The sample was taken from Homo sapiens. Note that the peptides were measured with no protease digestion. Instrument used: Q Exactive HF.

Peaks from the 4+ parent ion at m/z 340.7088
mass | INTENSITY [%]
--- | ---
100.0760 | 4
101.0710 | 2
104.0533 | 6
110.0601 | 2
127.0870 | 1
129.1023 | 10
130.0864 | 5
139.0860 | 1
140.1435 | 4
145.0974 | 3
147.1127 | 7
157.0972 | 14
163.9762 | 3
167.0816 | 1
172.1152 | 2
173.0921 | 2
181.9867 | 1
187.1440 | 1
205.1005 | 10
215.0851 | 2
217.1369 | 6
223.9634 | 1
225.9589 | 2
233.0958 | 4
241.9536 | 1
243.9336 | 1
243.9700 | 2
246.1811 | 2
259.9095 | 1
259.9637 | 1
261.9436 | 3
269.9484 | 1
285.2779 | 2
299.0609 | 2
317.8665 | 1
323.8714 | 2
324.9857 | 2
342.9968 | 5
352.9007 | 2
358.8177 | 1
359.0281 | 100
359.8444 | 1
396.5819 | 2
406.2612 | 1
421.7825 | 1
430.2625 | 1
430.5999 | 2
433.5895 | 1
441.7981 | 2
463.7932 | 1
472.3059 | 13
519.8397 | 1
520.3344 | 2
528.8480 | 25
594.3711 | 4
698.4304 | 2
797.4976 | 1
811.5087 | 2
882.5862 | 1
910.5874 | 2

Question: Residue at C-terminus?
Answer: Residue: lysine (K).

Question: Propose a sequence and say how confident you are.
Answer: ATMITKRLAQVK
Confidence: 0.99

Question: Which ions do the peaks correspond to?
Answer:
y9(2+) 528.8480
y8(2+) 472.3059
y1-H2O 129.1023
y1 147.1127
imm M 104.0533
y1-NH3 130.0864
y10(2+) 594.3711
a2 145.0974
y9-NH3(2+) 520.3344
y2 246.1811
b2 173.0921
y10(3+) 396.5819
y9(3+) 352.9007
imm Q 101.0710
y11(3+) isotope 430.5999
y7(2+) 421.7825
y11(3+) 430.2625
y9-H2O(2+) 519.8397
y8-NH3(2+) 463.7932

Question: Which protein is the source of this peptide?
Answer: ER membrane protein complex subunit 1 (EMC1, Q8N766), residues 975 to 986.

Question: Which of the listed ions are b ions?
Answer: b2.